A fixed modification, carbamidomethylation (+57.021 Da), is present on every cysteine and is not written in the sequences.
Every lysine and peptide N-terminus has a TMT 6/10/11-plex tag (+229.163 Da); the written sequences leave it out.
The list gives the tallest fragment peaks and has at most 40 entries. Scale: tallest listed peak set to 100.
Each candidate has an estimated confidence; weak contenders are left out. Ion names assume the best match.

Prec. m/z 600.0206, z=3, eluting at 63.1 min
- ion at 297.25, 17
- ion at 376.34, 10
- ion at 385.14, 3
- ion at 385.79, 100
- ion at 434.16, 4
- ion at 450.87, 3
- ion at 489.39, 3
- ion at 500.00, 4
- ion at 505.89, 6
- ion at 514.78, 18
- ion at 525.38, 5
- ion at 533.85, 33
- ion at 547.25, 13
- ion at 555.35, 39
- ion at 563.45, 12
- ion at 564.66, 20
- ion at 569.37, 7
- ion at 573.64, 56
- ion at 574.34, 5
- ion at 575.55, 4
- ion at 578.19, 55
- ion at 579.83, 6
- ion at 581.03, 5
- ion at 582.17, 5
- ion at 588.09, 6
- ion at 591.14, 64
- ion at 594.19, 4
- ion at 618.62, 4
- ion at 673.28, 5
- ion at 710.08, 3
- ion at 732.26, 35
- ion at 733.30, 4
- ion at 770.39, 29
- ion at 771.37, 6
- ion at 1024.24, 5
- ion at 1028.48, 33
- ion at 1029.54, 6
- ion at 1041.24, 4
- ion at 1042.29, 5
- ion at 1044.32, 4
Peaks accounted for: 385.79 y5^2+, 732.26 b5, 533.85 y8^2+, 1028.48 b8, 770.39 y5, 514.78 b8^2+, 563.45 b9^2+, 376.34 y1, 1029.54 b8 13C, 771.37 y5 13C, 673.28 y4, 733.30 b5 13C, 450.87 b7^2+
First choice: SSSQIPAQPPVTK
Confidence: fairly high, 90%
Calculated monoisotopic mass: 1797.0402 Da
Intensity explained: 45%
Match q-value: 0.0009
Organism: Mus musculus
Observed mass: 1797.040 Da
Order not fixed by the main ion series: S1-I5, P6-A7, P10-T12

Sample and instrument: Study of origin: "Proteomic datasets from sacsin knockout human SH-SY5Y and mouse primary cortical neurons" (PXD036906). The origin of the sample is Mus musculus. The digestion used trypsin. MS2 fragmentation method: CID. Fragment tolerance: 0.5 m/z.